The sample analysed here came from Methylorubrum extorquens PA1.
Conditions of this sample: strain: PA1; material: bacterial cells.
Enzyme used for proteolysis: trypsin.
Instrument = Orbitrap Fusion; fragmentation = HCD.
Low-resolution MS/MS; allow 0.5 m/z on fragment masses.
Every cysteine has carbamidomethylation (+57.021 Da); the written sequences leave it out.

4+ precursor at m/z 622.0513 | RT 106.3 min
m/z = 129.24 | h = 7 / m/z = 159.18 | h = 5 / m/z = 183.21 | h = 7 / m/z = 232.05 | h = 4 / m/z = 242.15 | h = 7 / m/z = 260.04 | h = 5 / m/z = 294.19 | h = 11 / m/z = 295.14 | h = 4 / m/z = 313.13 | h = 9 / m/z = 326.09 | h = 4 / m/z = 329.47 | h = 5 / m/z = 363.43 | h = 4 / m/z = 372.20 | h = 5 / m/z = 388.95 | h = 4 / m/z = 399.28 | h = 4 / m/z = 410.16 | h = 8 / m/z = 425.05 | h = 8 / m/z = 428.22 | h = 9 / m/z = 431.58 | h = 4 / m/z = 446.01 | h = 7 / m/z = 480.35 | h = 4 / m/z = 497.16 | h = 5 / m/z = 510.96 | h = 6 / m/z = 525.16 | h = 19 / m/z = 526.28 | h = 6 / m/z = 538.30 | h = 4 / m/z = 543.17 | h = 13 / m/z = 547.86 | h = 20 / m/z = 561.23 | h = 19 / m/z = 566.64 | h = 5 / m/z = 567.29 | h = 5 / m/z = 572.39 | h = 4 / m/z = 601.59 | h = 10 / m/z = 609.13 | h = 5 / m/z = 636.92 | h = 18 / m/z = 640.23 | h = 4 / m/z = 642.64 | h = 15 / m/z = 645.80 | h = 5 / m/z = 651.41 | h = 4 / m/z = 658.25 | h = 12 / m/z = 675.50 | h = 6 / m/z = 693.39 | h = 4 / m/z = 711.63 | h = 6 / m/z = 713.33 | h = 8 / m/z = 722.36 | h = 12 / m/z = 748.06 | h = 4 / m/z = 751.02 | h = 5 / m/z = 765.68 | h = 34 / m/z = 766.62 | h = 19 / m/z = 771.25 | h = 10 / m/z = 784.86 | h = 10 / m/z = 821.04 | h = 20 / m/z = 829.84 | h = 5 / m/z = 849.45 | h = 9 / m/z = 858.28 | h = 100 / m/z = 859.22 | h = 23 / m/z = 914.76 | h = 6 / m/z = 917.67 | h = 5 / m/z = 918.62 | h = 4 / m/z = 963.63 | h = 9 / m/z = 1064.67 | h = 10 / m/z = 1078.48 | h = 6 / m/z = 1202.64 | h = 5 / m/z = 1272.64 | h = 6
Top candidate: N(+0.98)GSADDPIGQSGIAHFLEHLMFK (0.98)
Calculated monoisotopic mass: 2484.1744 Da
Precursor mass error: +0.7 ppm
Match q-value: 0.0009
Precursor neutral mass: 2484.176 Da
Order not fixed by the main ion series: N1-S3, A4-D5, G9-Q10, L17-E18, L20-M21, F22-K23
Peaks accounted for: 232.05 [a3] | 242.15 [b3-H2O] | 260.04 [b3] | 294.19 [y2] | 313.13 [b4-H2O] | 428.22 [b5-H2O] | 446.01 [b5] | 538.30 [y4] | 543.17 [b6-H2O] | 561.23 [b6] | 601.59 [y9^2] | 640.23 [b7-H2O] | 642.64 [y17^3 or b14^2] | 658.25 [b7] | 675.50 [y5] | 693.39 [y11^2] | 711.63 [b15^2] | 722.36 [y12^2] | 765.68 [y13^2] | 771.25 [b8] | 784.86 [b16^2] | 858.28 [y15^2] | 914.76 [y16^2] | 917.67 [y7] | 918.62 [y7 M+1] | 1064.67 [y8] | 1272.64 [y10]